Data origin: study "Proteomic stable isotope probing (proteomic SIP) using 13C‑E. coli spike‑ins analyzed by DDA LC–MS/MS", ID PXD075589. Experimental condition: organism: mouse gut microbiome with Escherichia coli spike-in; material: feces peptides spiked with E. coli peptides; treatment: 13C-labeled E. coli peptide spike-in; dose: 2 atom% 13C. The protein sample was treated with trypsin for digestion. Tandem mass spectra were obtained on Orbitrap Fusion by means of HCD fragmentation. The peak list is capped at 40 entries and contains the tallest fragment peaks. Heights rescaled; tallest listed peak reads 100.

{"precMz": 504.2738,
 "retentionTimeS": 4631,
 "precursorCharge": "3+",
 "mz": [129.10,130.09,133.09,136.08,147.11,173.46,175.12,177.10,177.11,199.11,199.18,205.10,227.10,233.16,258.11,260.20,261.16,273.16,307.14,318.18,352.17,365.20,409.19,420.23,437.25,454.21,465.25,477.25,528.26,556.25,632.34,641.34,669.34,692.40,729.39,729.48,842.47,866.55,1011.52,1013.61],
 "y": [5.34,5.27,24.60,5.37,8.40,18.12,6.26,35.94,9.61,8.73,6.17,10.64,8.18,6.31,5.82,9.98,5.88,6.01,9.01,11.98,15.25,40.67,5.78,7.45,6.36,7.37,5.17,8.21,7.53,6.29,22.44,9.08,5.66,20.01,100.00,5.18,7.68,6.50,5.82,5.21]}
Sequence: GFFGFLLPESQIR
Confidence: secure, 99%
Other candidates: n/a
Modified residues: none
Molecular formula: C73H107N17O18
Neutral mass: 1509.800 Da
Order not shown by the fragments: G1-F2, E9-I12
Peak labels: 175.12 (y1) | 632.34 (y5) | 729.39 (y6) | 365.20 (y6^2) | 842.47 (y7) | 205.10 (b2) | 352.17 (b3) | 409.19 (b4) | 556.25 (b5) | 669.34 (b6) | 177.10 (a2) | 528.26 (a5) | 641.34 (a6) | 199.11 (int PE-CO) | 227.10 (int PE) | 233.16 (int FL-CO) | 261.16 (int FL) | 318.18 (int GFL) | 465.25 (int FGFL)